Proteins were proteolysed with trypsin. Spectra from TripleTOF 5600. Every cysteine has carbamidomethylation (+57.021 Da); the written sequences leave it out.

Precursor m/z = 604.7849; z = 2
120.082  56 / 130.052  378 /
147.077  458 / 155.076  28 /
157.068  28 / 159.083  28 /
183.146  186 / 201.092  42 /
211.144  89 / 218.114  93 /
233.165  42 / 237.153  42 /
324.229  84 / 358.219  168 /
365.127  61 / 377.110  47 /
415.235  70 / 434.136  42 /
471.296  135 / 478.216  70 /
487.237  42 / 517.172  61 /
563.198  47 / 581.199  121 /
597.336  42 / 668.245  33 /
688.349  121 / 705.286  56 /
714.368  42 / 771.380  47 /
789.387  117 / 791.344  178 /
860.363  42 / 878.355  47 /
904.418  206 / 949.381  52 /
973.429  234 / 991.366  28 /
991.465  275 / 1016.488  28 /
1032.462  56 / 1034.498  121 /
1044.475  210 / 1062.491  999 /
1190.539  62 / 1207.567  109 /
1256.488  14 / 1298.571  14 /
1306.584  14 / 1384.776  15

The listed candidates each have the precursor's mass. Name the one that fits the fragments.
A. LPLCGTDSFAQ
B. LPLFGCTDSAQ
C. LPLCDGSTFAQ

Best fit: B
b and y ions with a match: 6 for A, 10 for B and 6 for C.

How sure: high, 95%
Annotated peaks: {"147.077": "y1+", "218.114": "y2+", "211.144": "b2+", "324.229": "b3+", "471.296": "b4+", "688.349": "b6+", "789.387": "b7+", "904.418": "b8+", "991.465": "b9+", "1062.491": "b10+", "130.052": "y1-NH3+", "771.380": "b7-H2O+", "1044.475": "b10-H2O+", "183.146": "a2+", "1034.498": "a10+", "365.127": "internal-FGC", "377.110": "internal-CTD", "415.235": "internal-PLFG", "434.136": "internal-GCTD", "120.082": "immonium F"}